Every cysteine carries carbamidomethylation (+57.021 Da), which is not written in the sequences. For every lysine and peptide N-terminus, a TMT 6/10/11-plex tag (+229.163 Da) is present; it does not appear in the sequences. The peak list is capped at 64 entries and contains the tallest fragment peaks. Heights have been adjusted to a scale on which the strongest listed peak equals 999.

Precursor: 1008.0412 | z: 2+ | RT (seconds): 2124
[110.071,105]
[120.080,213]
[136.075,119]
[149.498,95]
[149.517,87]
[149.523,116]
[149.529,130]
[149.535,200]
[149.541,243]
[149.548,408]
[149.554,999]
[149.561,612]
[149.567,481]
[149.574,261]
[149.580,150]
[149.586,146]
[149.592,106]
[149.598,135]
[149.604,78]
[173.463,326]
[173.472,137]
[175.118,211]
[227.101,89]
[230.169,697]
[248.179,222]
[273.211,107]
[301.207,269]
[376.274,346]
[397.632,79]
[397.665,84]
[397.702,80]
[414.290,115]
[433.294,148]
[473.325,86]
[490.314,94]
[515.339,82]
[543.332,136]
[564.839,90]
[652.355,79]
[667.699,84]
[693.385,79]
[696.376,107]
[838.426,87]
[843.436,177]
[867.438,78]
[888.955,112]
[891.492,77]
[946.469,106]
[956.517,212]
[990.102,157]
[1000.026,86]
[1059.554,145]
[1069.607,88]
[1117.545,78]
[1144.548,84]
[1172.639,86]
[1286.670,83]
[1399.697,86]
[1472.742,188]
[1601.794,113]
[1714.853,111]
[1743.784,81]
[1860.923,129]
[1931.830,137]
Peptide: AIQ[+0.9840]GENIIYAFSGFVR 99%
Modified residues: deamidation on Q3
Backbone bonds with an ion: 8 of 15
Source protein: 40S ribosomal protein S21-like protein (CTHT_0074200, G0SI21)
Residues: 45-60
Organism: Chaetomium thermophilum
Precursor neutral mass: 2014.068 Da
Fragment assignments:
  175.118 y1
  946.469 y8
  1059.554 y9
  1172.639 y10
  1286.670 y11
  1472.742 y13
  1601.794 y14
  1714.853 y15
  301.207 b1
  414.290 b2
  543.332 b3
  843.436 b6
  956.517 b7
  1069.607 b8
  273.211 a1
  515.339 a3
  120.080 immonium F
  136.075 immonium Y
  230.169 whole tag

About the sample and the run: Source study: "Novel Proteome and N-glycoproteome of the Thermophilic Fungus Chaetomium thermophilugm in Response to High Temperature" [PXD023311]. The analysed material came from Thermochaetoides thermophila. The sample: strain: CGMCC 3.17990; material: mycelium; medium: CCM medium; time: 3 days growth; temperature: 30, 50 and 55 °C mixed in one TMT set; fraction: 16. Digestion of the proteins employed trypsin. Precursors were fragmented using HCD; instrument: Q Exactive Plus.